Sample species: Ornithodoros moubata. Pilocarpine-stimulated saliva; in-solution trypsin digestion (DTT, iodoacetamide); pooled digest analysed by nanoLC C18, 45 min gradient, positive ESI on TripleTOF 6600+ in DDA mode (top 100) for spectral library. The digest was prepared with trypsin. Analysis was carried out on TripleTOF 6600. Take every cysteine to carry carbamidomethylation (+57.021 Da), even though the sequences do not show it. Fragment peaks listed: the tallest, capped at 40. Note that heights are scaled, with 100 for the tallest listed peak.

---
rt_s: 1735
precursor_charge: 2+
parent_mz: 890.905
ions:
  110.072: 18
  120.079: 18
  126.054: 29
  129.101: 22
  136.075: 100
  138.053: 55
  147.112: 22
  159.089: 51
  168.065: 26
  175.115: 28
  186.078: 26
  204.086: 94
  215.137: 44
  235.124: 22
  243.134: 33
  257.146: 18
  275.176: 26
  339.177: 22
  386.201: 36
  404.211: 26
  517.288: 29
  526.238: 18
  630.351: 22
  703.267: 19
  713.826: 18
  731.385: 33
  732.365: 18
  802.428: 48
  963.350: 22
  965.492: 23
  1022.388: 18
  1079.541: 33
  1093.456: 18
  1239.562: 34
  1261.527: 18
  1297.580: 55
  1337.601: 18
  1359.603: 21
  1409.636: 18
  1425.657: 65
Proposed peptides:
1. EINQGCNYADVIEQK | 0.90
Formula: C74H117N21O28S; Calculated monoisotopic mass: 1779.8098 Da; Intensity explained: 42%; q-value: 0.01; Protein match: Salivary lipocalin (TSGP1, F6K8G8); Organism: Ornithodoros moubata; Order not shown by the fragments: E1-I2, N3-G5, D10-V11
Fragment matches:
y1-H2O 129.10
Y immonium 136.08
y1 147.11
a2 215.14
b2 243.13
y2 275.18
y3-H2O 386.20
y3 404.21
y4 517.29
y6 731.39
y7 802.43
y8 965.49
y9 1079.54
y10 1239.56
b12-H2O 1359.60